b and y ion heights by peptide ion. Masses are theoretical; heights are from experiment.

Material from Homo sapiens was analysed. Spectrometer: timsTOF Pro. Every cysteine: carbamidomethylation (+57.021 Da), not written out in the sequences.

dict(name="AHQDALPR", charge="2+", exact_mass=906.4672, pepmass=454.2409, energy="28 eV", peak_list={385.256: (90, "y3"), 456.293: (34, "y4"), 571.320: (56, "y5"), 636.310: (45, "b6"), 699.378: (100, "y6"), 733.363: (36, "b7"), 836.437: (38, "y7")})

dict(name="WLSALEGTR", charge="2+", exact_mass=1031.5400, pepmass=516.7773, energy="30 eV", peak_list={300.171: (52, "b2"), 333.188: (42, "y3"), 462.231: (56, "y4"), 575.315: (100, "y5"), 646.352: (55, "y6"), 733.384: (79, "y7"), 846.468: (38, "y8")})

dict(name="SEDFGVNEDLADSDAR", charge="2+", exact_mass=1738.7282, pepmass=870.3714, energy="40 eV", peak_list={217.082: (16, "b2"), 246.156: (18, "y2"), 332.109: (52, "b3"), 448.215: (13, "y4"), 479.177: (17, "b4"), 536.199: (37, "b5"), 563.242: (59, "y5"), 634.279: (36, "y6"), 635.267: (63, "b6"), 747.363: (39, "y7"), 749.310: (19, "b7"), 862.390: (33, "y8"), 878.353: (16, "b8"), 991.433: (24, "y9"), 993.380: (14, "b9"), 1105.476: (100, "y10"), 1106.464: (47, "b10"), 1177.501: (8, "b11"), 1204.544: (13, "y11"), 1261.566: (45, "y12"), 1379.560: (9, "b13"), 1408.634: (6, "y13"), 1523.661: (7, "y14")})

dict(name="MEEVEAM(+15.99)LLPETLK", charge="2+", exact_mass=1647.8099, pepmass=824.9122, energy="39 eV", peak_list={261.090: (92, "b2"), 390.133: (100, "b3"), 489.201: (77, "b4"), 490.287: (46, "y4"), 587.340: (40, "y5"), 618.244: (42, "b5"), 689.281: (21, "b6"), 700.424: (24, "y6"), 813.508: (60, "y7"), 836.316: (10, "b7"), 949.401: (25, "b8"), 960.543: (39, "y8"), 1031.581: (16, "y9"), 1160.623: (47, "y10"), 1259.692: (50, "y11")})

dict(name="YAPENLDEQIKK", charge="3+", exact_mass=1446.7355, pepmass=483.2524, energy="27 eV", peak_list={516.350: (71, "y4"), 558.798: (82, "y9(2+)"), 575.246: (49, "b5"), 607.325: (92, "y10(2+)"), 642.843: (100, "y11(2+)"), 645.393: (52, "y5"), 760.420: (75, "y6"), 873.504: (75, "y7"), 987.547: (35, "y8"), 1116.589: (38, "y9")})

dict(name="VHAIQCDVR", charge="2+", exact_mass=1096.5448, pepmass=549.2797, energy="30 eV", peak_list={237.135: (36, "b2"), 308.172: (100, "b3"), 389.214: (35, "y3"), 421.256: (33, "b4"), 549.245: (59, "y4"), 677.304: (47, "y5"), 790.388: (85, "y6"), 824.372: (34, "b7"), 861.425: (90, "y7"), 998.484: (28, "y8")})

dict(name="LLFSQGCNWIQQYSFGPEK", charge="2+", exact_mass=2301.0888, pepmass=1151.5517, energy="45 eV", peak_list={430.230: (49, "y4"), 461.276: (49, "b4"), 577.298: (58, "y5"), 664.330: (93, "y6"), 827.393: (56, "y7"), 920.429: (100, "b8"), 955.452: (50, "y8"), 1083.510: (32, "y9"), 1219.593: (60, "b10")})